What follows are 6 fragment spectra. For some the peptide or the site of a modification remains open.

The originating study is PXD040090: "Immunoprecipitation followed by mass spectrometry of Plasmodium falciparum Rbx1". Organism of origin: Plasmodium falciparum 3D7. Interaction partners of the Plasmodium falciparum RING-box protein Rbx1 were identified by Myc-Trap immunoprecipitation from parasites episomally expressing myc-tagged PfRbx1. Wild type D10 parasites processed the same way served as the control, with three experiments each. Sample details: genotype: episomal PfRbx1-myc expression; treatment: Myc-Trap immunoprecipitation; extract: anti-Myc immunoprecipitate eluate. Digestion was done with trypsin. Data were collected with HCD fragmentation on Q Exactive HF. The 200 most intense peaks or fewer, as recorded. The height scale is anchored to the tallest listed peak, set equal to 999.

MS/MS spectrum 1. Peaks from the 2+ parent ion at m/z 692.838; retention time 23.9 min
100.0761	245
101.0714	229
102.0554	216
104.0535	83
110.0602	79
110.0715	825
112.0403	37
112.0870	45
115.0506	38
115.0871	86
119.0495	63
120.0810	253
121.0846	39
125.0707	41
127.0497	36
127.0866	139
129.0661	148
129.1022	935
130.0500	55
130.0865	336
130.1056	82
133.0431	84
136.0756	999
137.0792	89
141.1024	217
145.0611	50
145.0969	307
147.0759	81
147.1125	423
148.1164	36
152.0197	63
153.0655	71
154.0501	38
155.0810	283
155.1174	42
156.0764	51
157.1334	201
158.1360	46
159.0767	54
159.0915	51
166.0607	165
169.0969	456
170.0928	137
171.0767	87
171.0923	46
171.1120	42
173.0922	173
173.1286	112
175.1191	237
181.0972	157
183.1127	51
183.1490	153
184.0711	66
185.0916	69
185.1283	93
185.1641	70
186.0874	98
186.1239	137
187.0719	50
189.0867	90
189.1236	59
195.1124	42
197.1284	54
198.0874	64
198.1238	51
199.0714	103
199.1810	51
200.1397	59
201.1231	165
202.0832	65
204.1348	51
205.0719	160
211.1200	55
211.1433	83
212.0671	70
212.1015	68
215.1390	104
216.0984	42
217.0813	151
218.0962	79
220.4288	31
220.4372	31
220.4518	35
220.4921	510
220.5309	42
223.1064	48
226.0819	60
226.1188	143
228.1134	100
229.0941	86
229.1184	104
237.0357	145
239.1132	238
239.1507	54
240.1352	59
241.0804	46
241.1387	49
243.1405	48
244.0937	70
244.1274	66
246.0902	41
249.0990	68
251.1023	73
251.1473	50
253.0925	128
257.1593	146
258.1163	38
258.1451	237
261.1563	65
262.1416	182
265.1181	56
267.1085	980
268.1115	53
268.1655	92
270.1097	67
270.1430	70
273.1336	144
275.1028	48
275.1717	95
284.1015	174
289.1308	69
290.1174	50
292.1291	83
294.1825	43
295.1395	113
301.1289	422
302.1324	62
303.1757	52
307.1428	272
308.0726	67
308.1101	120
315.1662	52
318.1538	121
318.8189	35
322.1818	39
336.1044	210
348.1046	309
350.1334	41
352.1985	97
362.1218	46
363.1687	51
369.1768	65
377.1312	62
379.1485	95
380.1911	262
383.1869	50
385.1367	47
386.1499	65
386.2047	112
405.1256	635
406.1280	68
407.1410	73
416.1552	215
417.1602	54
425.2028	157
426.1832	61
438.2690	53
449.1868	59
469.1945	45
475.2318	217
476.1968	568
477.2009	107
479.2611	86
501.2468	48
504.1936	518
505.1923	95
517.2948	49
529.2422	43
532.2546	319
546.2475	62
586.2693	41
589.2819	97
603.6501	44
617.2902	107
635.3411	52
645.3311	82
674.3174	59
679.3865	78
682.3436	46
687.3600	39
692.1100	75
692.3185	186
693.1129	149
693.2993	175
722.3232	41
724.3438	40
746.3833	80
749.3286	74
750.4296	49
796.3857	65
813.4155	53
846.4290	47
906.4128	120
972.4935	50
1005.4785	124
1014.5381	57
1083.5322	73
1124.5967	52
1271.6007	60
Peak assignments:
  102.0554 a1
  110.0715 immonium H
  129.1022 y1-H2O
  130.0500 b1
  130.0865 y1-NH3
  130.1056 y1-H2O isotope
  133.0431 immonium C(cam)
  147.1125 y1
  148.1164 y1 isotope
  226.1188 GPA internal
  239.1132 a2
  249.0990 b2-H2O
  267.1085 b2
  268.1115 b2 isotope
  268.1655 LGP internal
  289.1308 y2-H2O
  290.1174 y2-NH3
  307.1428 y2
  352.1985 a3
  380.1911 b3
  386.1499 GPAC[Carbamidomethyl] internal
  475.2318 y4
  479.2611 b4
  532.2546 y5
  645.3311 y6
  722.3232 b6-H2O
  746.3833 y7
  906.4128 y8
  1005.4785 y9
Proposed sequence: [Formyl]-THIVC[Carbamidomethyl]TLGPAC[Carbamidomethyl]K
Conf.: more likely than not
Also possible: T[Formyl]HIVC[Carbamidomethyl]TLGPAC[Carbamidomethyl]K (less likely)
Too few site-determining ions to place the modification firmly.
Protein: Pyruvate kinase (PF3D7_0626800, C6KTA4) | Precursor neutral mass: 1383.661 Da

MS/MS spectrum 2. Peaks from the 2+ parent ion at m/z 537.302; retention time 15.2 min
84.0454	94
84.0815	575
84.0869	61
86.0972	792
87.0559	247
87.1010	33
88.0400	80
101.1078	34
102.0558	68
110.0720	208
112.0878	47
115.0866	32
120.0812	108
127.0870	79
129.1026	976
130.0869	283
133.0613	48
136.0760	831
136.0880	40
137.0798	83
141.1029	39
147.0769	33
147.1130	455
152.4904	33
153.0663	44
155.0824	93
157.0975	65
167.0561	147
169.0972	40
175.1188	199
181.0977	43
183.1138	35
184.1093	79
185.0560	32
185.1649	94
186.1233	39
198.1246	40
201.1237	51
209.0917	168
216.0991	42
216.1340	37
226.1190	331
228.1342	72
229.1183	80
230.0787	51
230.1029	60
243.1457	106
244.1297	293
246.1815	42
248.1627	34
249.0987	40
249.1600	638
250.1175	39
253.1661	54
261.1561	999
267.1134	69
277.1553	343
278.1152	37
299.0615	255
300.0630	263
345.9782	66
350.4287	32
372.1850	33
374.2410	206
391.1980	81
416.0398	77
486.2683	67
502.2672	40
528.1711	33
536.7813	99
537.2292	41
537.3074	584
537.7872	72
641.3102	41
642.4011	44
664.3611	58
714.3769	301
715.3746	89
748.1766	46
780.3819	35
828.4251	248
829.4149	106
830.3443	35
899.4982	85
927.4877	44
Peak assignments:
  84.0454 immonium E-H2O
  84.0815 immonium K-NH3
  86.0972 immonium L/I
  87.0559 immonium N
  87.1010 immonium L/I isotope
  88.0400 immonium D
  101.1078 immonium K
  102.0558 immonium E
  112.0878 immonium R-NH3
  129.1026 y1-H2O
  130.0869 y1-NH3
  147.1130 y1
  246.1815 y2
  253.1661 b2-NH3
  486.2683 b4
  714.3769 b6
  715.3746 b6 isotope
  828.4251 b7
  899.4982 a8
  927.4877 b8
Proposed sequence: LRSEIDNVK
Conf.: about even
Also possible: none in contention
Precursor neutral mass: 1072.589 Da

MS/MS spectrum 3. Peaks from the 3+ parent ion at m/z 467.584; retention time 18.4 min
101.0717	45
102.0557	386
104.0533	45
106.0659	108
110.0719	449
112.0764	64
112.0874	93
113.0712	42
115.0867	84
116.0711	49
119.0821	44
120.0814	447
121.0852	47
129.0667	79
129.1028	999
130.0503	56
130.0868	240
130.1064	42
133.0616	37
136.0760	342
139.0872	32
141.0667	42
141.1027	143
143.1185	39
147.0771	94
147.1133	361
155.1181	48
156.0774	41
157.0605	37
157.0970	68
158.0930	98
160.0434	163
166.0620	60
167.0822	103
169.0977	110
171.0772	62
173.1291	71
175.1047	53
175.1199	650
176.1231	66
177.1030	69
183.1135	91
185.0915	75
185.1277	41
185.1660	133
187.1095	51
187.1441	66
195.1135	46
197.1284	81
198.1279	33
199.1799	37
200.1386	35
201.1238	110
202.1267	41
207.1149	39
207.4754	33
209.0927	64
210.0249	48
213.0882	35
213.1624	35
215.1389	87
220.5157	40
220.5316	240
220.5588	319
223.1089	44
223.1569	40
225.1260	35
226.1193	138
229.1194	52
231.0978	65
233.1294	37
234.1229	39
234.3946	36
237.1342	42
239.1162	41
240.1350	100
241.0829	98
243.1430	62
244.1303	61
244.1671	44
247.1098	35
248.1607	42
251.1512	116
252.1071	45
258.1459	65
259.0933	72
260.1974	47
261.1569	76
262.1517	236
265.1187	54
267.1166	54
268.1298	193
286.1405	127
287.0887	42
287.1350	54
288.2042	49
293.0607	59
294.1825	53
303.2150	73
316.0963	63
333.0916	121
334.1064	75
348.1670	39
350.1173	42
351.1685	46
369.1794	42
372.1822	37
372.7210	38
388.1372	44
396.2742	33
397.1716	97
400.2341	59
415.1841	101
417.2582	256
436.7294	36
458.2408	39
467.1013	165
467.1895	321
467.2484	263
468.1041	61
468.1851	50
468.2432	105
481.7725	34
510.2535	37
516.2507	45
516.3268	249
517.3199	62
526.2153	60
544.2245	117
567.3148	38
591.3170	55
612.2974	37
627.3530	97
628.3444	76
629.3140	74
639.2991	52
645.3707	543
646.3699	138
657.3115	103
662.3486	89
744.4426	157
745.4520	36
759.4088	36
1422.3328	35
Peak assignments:
  102.0557 immonium E
  112.0874 immonium R-NH3
  129.1028 a1
  130.1064 a1 isotope
  157.0970 b1
  158.0930 y1-NH3
  175.1199 y1
  176.1231 y1 isotope
  258.1459 a2
  268.1298 b2-H2O
  286.1405 b2
  303.2150 y2
  372.7210 y6²⁺
  388.1372 EEE internal
  397.1716 b3-H2O
  400.2341 y3-NH3
  415.1841 b3
  417.2582 y3
  516.3268 y4
  526.2153 b4-H2O
  544.2245 b4
  627.3530 y5-H2O
  628.3444 y5-NH3
  629.3140 a5
  639.2991 b5-H2O
  645.3707 y5
  646.3699 y5 isotope
  657.3115 b5
  744.4426 y6
  745.4520 y6 isotope
Proposed sequence: [Formyl]-KEEELVEVNKR
Conf.: about even
Also possible: K[Formyl]EEELVEVNKR (less likely)
Too few site-determining ions to place the modification firmly.
Precursor neutral mass: 1399.730 Da

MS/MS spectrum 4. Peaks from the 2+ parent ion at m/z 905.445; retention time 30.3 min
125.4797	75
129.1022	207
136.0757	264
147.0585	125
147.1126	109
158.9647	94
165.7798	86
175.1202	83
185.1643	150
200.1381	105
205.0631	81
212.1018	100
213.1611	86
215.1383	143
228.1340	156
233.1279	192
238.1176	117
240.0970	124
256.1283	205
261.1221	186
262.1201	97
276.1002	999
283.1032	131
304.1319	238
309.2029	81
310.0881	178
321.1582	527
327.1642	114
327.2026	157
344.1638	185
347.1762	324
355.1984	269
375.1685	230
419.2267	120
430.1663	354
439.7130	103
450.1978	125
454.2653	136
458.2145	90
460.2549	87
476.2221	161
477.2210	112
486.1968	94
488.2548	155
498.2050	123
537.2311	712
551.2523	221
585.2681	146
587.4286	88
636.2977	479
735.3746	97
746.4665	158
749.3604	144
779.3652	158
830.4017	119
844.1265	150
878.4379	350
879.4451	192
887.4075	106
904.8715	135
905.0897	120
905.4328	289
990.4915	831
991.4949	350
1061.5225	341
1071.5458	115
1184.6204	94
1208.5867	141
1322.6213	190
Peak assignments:
  129.1022 y1-H2O
  147.1126 y1
  185.1643 VL-CO internal
  200.1381 LN-CO internal
  205.0631 GM[Oxidation] internal
  212.1018 b3-CH4SO
  213.1611 VL internal
  228.1340 LN internal
  238.1176 APS-H2O internal
  256.1283 APS internal
  276.1002 b3
  304.1319 y2-NH3
  321.1582 y2
  327.1642 APSA internal
  327.2026 VLN internal
  347.1762 a4
  355.1984 PSAV internal
  375.1685 b4
  450.1978 y3
  454.2653 PSAVV internal
  460.2549 a5
  488.2548 b5
  537.2311 y4
  585.2681 b6-NH3
  636.2977 y5
  735.3746 y6
  749.3604 b7
  990.4915 y9
  991.4949 y9 isotope
  1061.5225 y10
  1208.5867 y11
  1322.6213 y12
Proposed sequence: AGM[Oxidation]VLNFAPSAVVSEC[Propionamide]K
Conf.: highly likely
Also possible: none in contention
Modifications: oxidation on M3 and propionamide on C16 | Protein: Elongation factor 1-alpha (PF3D7_1357000, Q8I0P6) | Precursor neutral mass: 1808.875 Da

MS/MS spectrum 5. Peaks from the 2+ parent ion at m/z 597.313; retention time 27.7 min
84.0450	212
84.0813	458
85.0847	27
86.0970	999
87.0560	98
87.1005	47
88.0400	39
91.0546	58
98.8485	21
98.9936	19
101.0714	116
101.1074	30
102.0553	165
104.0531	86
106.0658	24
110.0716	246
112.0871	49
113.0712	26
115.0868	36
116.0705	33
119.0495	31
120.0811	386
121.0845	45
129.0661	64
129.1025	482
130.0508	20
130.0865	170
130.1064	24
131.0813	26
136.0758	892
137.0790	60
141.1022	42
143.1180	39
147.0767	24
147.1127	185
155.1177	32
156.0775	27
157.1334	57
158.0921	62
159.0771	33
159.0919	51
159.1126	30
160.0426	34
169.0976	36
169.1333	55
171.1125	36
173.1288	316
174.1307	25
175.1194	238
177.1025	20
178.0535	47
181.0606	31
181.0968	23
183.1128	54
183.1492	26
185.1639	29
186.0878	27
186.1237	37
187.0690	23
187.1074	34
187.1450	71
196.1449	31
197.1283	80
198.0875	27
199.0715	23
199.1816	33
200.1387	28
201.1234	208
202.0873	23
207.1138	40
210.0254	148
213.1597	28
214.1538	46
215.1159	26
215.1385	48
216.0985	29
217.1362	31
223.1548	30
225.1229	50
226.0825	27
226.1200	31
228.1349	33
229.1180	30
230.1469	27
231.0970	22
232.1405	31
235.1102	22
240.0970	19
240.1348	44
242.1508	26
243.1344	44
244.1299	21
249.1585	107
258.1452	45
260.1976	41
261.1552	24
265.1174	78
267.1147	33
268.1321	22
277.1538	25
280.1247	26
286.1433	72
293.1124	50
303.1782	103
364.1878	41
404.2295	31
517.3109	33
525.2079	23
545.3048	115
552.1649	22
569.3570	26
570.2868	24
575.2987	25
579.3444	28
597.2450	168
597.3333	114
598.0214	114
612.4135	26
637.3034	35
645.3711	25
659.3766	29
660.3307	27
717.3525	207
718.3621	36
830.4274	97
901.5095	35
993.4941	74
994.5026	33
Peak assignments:
  84.0450 immonium E-H2O
  86.0970 immonium L/I
  87.1005 immonium L/I isotope
  88.0400 immonium D
  101.0714 immonium Q
  102.0553 immonium E
  112.0871 immonium R-NH3
  136.0758 immonium Y
  137.0790 immonium Y isotope
  158.0921 y1-NH3
  173.1288 a2
  174.1307 a2 isotope
  175.1194 y1
  183.1128 b2-H2O
  201.1234 b2
  303.1782 y2
  364.1878 b3
  545.3048 y4
  660.3307 y5
  717.3525 y6
  718.3621 y6 isotope
  830.4274 y7
  993.4941 y8
  994.5026 y8 isotope
Proposed sequence: SLYLGDIEQR
Conf.: almost certain
Also possible: none in contention
Modifications: none | Protein: Coatomer alpha subunit, putative (PF3D7_0606700, C6KSR5) | Precursor neutral mass: 1192.611 Da

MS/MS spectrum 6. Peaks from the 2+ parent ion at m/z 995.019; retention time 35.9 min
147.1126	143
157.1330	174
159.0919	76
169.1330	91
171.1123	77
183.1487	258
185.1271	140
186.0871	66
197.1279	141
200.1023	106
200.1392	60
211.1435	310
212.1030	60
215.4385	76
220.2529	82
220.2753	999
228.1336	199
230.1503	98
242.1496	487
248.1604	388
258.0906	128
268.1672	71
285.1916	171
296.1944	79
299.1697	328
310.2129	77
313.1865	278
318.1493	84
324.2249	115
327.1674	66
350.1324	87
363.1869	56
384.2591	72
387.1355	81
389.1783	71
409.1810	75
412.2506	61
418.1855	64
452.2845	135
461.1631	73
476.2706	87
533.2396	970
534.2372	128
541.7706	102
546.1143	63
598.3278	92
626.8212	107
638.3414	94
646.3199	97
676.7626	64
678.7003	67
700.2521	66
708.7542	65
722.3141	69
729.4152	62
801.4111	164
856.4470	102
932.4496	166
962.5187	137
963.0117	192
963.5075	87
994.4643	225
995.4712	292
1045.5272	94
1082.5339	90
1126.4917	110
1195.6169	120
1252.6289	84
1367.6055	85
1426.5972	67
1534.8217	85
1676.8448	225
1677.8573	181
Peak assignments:
  147.1126 y1
  200.1023 b2
  230.1503 y2-H2O
  248.1604 y2
  363.1869 y3
  476.2706 y4
  541.7706 b9²⁺
  598.3278 b5
  626.8212 b11²⁺
  729.4152 y7-CH4SO
  962.5187 precursor-CH4SO²⁺
  963.0117 precursor-CH4SO²⁺ isotope
  963.5075 precursor-CH4SO²⁺ 2nd isotope
  1082.5339 b9
  1195.6169 b10
  1252.6289 b11
Proposed sequence: AQELRPNC[Carbamidomethyl]LLGM[Oxidation]LLDTK isolated at M+1
Conf.: highly likely
Also possible: none in contention
Modifications: carbamidomethylation on C8 and oxidation on M12 | Protein: Pyruvate kinase (PF3D7_0626800, C6KTA4) | Precursor neutral mass: 1988.023 Da (M+1 peak)